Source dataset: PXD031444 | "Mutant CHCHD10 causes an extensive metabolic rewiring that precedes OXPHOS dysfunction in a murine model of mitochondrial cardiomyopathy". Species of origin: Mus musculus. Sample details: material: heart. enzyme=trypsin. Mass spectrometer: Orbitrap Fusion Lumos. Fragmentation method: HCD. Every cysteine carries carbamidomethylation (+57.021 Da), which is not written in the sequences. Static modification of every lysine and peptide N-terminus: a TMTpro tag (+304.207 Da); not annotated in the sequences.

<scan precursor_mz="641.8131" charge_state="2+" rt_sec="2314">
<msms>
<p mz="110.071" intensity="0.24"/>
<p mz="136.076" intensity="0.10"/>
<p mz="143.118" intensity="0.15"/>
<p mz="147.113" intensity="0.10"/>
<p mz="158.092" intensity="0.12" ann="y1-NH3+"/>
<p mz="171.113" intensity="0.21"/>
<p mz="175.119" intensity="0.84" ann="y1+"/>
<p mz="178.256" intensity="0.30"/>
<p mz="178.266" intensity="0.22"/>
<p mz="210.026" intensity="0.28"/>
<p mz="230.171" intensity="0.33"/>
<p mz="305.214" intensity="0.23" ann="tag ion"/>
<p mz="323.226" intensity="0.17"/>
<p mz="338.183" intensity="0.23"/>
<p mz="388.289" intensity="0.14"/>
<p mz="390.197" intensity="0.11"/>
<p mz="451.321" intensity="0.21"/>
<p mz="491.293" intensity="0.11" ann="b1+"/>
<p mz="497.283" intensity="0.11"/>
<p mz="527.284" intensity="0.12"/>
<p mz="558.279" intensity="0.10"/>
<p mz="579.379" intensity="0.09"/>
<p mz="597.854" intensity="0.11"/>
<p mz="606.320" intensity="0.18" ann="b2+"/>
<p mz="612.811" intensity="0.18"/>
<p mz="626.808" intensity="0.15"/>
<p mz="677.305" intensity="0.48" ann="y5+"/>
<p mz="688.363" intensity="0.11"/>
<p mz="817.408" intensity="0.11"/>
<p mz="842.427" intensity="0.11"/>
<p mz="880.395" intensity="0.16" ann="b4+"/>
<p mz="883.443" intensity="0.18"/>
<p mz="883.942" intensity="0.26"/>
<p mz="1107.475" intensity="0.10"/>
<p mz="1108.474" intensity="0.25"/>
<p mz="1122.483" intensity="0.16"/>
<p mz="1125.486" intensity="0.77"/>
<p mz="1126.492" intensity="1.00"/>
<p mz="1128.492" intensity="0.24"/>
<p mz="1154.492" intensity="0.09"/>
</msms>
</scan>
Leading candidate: WDCNLDR [good, 95%]
Calculated monoisotopic mass: 1281.6097 Da
Mass error: +1.5 ppm
Share of listed intensity explained: 23%
Bond coverage: 4 of 6
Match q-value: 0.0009
Taxon: Mus musculus
Observed mass: 1281.612 Da
Order not shown by the fragments: C3-N4, L5-D6